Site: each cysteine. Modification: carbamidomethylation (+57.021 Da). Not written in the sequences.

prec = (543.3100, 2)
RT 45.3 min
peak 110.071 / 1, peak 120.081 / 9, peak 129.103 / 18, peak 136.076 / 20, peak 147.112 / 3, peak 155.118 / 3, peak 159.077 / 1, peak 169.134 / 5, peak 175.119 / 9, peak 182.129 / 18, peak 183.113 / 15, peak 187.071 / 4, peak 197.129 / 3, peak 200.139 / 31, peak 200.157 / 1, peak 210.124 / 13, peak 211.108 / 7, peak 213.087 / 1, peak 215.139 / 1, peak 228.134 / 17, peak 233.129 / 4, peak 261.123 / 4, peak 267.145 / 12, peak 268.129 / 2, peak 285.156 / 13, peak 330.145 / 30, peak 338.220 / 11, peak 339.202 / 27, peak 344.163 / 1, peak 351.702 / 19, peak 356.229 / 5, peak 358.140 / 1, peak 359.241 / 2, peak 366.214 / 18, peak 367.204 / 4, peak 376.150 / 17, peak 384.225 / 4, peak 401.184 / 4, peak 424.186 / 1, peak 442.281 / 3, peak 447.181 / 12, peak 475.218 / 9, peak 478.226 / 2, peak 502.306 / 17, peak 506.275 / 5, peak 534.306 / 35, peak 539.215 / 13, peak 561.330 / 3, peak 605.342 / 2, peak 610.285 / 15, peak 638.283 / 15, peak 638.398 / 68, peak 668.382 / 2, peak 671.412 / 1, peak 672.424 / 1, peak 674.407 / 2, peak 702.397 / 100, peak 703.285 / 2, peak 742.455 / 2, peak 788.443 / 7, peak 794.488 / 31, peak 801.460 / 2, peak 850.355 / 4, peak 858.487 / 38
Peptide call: QVGVPVM[Oxidation]AIR
Reliability: 0.99
Modified residues: oxidation on M7; Elemental formula: C47H84N14O13S; Theoretical neutral mass: 1084.6063 Da; Explained intensity: 59%; From protein: WASH complex subunit 3 (WASHC3, Q9Y3C0); Location: 144-153; Species: Homo sapiens; Measured neutral mass: 1084.605 Da; Residues the ladder does not order: Q1-V2, A8-I9
What each peak is:
ion	m/z
VP-CO internal	169.134
y1	175.119
VP internal	197.129
a2	200.139
b2-H2O	210.124
b2-NH3	211.108
b2	228.134
b3-H2O	267.145
b3-NH3	268.129
b3	285.156
PVM[Oxidation] internal	344.163
y6++	351.702
a4	356.229
y3	359.241
b4-H2O	366.214
b4	384.225
y4-CH4SO	442.281
y4	506.275
precursor-H2O++	534.306
y5	605.342
y6-CH4SO	638.398
y6	702.397
y8-CH4SO	794.488
y7	801.460
y8	858.487

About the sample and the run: The analysed material came from Homo sapiens. Fragmentation technique: HCD.